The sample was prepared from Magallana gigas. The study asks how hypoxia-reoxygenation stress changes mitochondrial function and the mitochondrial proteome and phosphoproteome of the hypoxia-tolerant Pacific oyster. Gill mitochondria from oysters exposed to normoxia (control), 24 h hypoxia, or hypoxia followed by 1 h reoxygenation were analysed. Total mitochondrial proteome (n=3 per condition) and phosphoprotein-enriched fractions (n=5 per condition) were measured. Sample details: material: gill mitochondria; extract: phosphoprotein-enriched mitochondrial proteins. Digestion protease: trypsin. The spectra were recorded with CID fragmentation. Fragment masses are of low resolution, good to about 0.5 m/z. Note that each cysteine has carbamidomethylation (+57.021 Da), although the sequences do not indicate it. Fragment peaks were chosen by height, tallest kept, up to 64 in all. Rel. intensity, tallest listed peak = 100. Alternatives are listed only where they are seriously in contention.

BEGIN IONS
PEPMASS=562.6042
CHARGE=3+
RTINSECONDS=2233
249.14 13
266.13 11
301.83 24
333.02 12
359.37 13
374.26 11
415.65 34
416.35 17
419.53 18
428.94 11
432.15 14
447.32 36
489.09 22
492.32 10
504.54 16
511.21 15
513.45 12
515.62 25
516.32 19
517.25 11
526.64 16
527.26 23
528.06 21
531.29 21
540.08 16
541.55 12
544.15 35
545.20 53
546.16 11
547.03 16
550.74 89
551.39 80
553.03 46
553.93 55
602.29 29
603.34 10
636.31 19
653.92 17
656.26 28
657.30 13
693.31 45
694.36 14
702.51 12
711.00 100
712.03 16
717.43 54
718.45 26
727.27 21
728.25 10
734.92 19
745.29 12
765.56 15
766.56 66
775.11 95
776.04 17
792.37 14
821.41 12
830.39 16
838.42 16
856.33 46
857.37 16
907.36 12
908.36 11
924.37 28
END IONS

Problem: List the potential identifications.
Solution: HQNFEAELDANKNR - 99%

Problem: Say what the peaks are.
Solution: 531.29 y4; 602.29 y5; 301.83 y5(2+); 717.43 y6; 359.37 y6(2+); 830.39 y7; 415.65 y7(2+); 653.92 y11(2+); 711.00 y12(2+); 775.11 y13(2+); 266.13 b2; 527.26 b4; 656.26 b5; 727.27 b6; 856.33 b7; 428.94 b7(2+); 603.34 y5+i; 657.30 b5+i; 718.45 y6+i; 728.25 b6+i; 857.37 b7+i

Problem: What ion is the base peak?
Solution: At m/z 711.00 the ion is y12(2+), which denotes the last 12 residues (NFEAELDANKNR), charge 2+.

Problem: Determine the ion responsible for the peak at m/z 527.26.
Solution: That's b4 at m/z 527.26, in other words the first 4 residues (HQNF), charge 1+.